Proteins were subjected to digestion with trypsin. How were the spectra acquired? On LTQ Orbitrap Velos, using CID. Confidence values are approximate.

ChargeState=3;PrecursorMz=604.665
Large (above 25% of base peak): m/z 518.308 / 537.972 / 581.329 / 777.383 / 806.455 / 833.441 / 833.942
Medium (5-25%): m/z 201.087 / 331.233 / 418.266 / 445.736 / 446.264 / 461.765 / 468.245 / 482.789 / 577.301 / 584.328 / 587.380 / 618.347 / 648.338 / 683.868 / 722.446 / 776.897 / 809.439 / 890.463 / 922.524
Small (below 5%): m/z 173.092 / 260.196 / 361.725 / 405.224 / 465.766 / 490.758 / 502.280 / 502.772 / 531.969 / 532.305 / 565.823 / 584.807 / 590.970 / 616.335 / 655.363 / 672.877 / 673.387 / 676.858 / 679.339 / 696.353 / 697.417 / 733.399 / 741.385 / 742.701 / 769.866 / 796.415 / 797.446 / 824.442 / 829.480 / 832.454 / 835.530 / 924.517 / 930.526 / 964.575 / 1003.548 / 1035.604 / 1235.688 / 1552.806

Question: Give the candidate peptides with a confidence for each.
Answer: AEPAVIDIILEAMDALK (prob. 0.99)

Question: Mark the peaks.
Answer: 260.196 = y_2+ +LK, 331.233 = y_3+ +A, 446.264 = y_4+ +D, 577.301 = y_5+ +M, 648.338 = y_6+ +A, 777.383 = y_7+ +E, 890.463 = y_8+ +L, 445.736 = y_8++, 1003.548 = y_9+ +I, 502.280 = y_9++, 616.335 = y_11++ +DI, 672.877 = y_12++ +I, 806.455 = y_15++ +PAV, 537.972 = y_15+++, 201.087 = b_2+ +AE, 468.245 = b_5+ +PAV, 581.329 = b_6+ +I, 696.353 = b_7+ +D, 809.439 = b_8+ +I, 922.524 = b_9+ +I, 1035.604 = b_10+ +L, 1235.688 = b_12+ +EA, 1552.806 = b_15+ +MDA, 797.446 = y_15-H2O++, 173.092 = a_2+